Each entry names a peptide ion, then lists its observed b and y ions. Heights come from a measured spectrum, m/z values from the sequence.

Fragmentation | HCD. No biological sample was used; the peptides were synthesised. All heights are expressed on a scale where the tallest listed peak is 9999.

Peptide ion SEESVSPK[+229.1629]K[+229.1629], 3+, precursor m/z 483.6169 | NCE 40
459.313, 9999 <y4++>
415.797, 6298 <y3++>
552.363, 4899 <y6++>
616.884, 4399 <y7++>
217.082, 4099 <b2>
508.847, 3000 <y5++>
376.276, 1100 <y1>
346.124, 600 <b3>
367.270, 400 <y2++>
433.157, 200 <b4>
830.586, 200 <y3>
917.618, 200 <y4>

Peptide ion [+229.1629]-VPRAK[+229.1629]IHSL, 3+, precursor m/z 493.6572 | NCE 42
110.071, 9999 <H immonium>
329.239, 7001 <b1>
356.193, 2400 <y3>
575.867, 2400 <y8++>
653.430, 1800 <b4>
219.134, 1100 <y2>
132.102, 900 <y1>
291.700, 700 <b3++>
582.393, 600 <b3>
562.389, 500 <b6++>
505.847, 400 <b5++>

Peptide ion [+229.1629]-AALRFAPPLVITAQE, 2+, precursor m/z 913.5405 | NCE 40
583.866, 9999 <b9++>
633.400, 8998 <b10++>
527.324, 4199 <b8++>
478.798, 2300 <b7++>
689.942, 2300 <b11++>
1166.725, 1300 <b9>
1265.793, 1100 <b10>
859.535, 1000 <b6>
276.119, 800 <y2>
641.430, 800 <b4>
740.466, 700 <b12++>
301.207, 600 <b1>
372.244, 500 <b2>
485.328, 400 <b3>
788.498, 400 <b5>
148.060, 200 <y1>
347.156, 200 <y3>
448.204, 100 <y4>
775.985, 100 <b13++>
967.546, 100 <y9>
1378.877, 100 <b11>
1479.925, 100 <b12>

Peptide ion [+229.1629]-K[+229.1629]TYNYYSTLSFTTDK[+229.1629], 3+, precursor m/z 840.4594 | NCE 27
840.456, 9999 <b10++>
740.398, 970 <b8++>
796.940, 902 <b9++>
927.498, 853 <y6>
693.398, 747 <y4>
646.358, 572 <b6++>
689.874, 553 <b7++>
376.276, 524 <y1>
592.350, 475 <y3>
564.826, 446 <b5++>
491.303, 242 <y2>
964.514, 184 <b12++>
483.295, 165 <b4++>
1040.583, 165 <y7>
1228.662, 136 <y9>
913.990, 107 <b11++>
1072.551, 107 <b14++>
1141.630, 87 <y8>
426.273, 48 <b3++>
1128.645, 39 <b5>
1291.709, 39 <b6>
420.737, 29 <y5++>
587.428, 29 <b1>
294.218, 19 <b1++>
344.742, 19 <b2++>
347.203, 19 <y4++>
520.795, 19 <y7++>
851.539, 19 <b3>
1015.038, 19 <b13++>
1378.741, 19 <b7>
1391.726, 19 <y10>
1479.788, 19 <b8>
464.253, 10 <y6++>
614.835, 10 <y9++>
696.366, 10 <y10++>
1592.872, 10 <b9>

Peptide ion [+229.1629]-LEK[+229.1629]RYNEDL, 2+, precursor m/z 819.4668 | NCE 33
753.919, 9999 <b8++>
583.822, 1600 <y7++>
696.406, 1200 <b7++>
472.297, 700 <b2>
493.332, 600 <b4++>
631.885, 400 <b6++>
343.254, 300 <b1>
574.863, 300 <b5++>
1166.637, 300 <y7>
1295.679, 200 <y8>
809.379, 100 <y6>
829.555, 100 <b3>

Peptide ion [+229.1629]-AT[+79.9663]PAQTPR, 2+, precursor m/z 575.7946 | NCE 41
669.368, 9999 <y6>
272.172, 2800 <y2>
301.207, 2800 <b1>
175.119, 1700 <y1>
373.219, 600 <y3>
482.221, 500 <b2>
501.278, 500 <y4>
650.311, 500 <b4>

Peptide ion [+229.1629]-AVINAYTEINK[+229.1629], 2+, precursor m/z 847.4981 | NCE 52
301.207, 9999 <b1>
400.276, 3798 <b2>
627.403, 1000 <b4>
513.360, 900 <b3>
376.276, 500 <y1>
490.319, 300 <y2>
698.440, 300 <b5>

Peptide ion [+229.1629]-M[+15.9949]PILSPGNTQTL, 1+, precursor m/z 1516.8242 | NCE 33
730.373, 9999 <y7>
377.206, 5898 <b1>
787.459, 5600 <b5>
700.427, 4899 <b4>
587.342, 3501 <b3>
817.405, 2500 <y8>
1140.626, 2199 <y11>
1055.576, 800 <b8>
474.258, 500 <b2>
930.489, 500 <y9>
1156.623, 400 <b9>
941.533, 300 <b7>
1385.730, 300 <b11>
1284.682, 200 <b10>

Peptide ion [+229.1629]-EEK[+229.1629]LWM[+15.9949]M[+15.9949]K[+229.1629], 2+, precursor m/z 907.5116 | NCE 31
958.597, 9999 <b4>
376.276, 9501 <y1>
845.513, 9101 <b3>
1144.677, 7099 <b5>
728.409, 5297 <y7++>
488.255, 4299 <b2>
856.426, 4099 <y4>
670.347, 3601 <y3>
359.213, 3300 <b1>
523.311, 2900 <y2>
663.888, 2900 <y6++>
1291.712, 2600 <b6>
969.510, 2400 <y5>
1326.768, 1400 <y6>
572.842, 1100 <b5++>